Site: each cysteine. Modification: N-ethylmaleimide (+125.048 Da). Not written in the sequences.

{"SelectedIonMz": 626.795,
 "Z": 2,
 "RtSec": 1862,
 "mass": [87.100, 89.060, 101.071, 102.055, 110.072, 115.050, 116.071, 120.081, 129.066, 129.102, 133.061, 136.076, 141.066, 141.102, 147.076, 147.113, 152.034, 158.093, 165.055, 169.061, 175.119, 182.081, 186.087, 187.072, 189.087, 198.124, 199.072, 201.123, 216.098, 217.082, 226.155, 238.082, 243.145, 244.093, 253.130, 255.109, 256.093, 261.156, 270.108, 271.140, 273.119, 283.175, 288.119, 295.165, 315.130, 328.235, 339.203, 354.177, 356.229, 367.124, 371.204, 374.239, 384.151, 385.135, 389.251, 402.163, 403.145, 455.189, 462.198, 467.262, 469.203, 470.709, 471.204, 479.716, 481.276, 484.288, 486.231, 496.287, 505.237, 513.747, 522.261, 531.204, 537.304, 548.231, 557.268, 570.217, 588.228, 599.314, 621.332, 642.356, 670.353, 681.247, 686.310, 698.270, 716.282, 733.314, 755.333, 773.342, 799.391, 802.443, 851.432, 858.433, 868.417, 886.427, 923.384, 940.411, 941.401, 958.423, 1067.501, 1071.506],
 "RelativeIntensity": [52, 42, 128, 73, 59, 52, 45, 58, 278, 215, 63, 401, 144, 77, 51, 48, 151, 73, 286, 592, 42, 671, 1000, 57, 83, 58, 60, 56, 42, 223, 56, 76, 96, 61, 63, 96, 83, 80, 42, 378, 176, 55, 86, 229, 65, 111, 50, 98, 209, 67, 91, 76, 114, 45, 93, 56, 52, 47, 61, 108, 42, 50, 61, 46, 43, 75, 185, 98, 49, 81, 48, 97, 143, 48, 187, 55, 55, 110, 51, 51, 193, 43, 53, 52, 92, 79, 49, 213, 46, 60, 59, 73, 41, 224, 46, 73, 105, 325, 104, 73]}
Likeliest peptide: GQSEADQK[GG]IY
Certainty: firm, 99%
Molecular formula: C52H81N15O21 | Monoisotopic mass: 1251.5731 Da | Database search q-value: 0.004 | Protein match: DAF-16/FOXO Controlled, germline Tumor affecting (dct-16, Q9XX57) | Termini: one end was not made by the enzyme
Fragment assignments: imm Q 101.071, imm E 102.055, imm Y 136.076, a2 158.093, b2-NH3 169.061, y1 182.081, b2 186.087, int AD 187.072, int SE-CO 189.087, int SE-H2O 199.072, int QS 216.098, int SE 217.082, int DQ 244.093, b3-H2O 255.109, b3-NH3 256.093, int SEA-H2O 270.108, b3 273.119, int SEA 288.119, y2 295.165, int ADQ 315.130, int K[GG]I-CO 328.235, int K[GG]I 356.229, int QK[GG] 371.204, b4-H2O 384.151, b4-NH3 385.135, b4 402.163, int SEAD 403.145, b5-H2O 455.189, b8-H2O++ 470.709, b8-NH3++ 471.204, b8++ 479.716, int QK[GG]I 484.288, int DQK[GG] 486.231, y3 537.304, int ADQK[GG] 557.268, b6-H2O 570.217, b6 588.228, int DQK[GG]I 599.314, b7-H2O 698.270, b7 716.282, y6 851.432, b8-H2O 940.411, b8-NH3 941.401, b8 958.423, y8 1067.501, b9 1071.506

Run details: This one is from Caenorhabditis elegans. Study of how proteasome loss changes ubiquitinated peptides in young adult Caenorhabditis elegans. Day-5 adult worms were fed control vector RNAi or rpn-6 RNAi, and diGly-modified peptides were enriched and quantified label-free. The sample: material: whole worms; genotype: wild type; time: day 5 of adulthood; extract: diGly (K-ε-GG) peptide enrichment; treatment: rpn-6 RNAi. Protease used: trypsin. Which instrument and fragmentation? Q Exactive HF and HCD.